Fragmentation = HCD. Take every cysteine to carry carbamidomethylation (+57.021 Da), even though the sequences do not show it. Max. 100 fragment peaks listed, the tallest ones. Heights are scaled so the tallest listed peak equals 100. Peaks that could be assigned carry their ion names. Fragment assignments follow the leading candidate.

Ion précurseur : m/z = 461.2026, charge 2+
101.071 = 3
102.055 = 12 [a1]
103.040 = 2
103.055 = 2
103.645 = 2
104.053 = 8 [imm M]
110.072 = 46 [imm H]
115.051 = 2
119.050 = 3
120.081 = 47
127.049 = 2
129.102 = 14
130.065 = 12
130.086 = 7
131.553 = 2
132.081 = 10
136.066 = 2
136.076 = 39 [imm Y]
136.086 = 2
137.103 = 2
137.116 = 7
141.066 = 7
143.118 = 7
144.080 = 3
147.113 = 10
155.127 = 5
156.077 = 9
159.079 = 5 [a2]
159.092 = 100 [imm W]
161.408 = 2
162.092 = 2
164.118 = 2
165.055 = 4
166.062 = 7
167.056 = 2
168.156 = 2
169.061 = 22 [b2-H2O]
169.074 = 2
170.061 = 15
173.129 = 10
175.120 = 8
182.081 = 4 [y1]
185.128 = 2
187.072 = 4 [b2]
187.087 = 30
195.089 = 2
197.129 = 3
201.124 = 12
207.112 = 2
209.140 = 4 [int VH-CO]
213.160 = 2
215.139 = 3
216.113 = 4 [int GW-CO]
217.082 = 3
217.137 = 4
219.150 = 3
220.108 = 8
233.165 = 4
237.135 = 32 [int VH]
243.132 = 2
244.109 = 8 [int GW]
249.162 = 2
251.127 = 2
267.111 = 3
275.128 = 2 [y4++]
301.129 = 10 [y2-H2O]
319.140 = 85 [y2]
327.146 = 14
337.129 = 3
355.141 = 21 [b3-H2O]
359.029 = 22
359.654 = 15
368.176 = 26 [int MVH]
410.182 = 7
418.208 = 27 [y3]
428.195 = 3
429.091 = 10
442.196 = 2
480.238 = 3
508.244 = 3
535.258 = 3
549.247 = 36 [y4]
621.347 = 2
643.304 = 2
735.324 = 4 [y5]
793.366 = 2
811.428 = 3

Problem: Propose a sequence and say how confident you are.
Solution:
* EGWMVHY (prob. 0.98)

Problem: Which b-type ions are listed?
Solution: b2.

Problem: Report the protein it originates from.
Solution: Serine/threonine-protein kinase D1 (PRKD1, Q15139), residues 426 to 432; it is shared, with other genes numbering 1.

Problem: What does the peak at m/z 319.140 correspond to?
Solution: m/z 319.140 = y2; the last 2 residues (HY), charge 1+.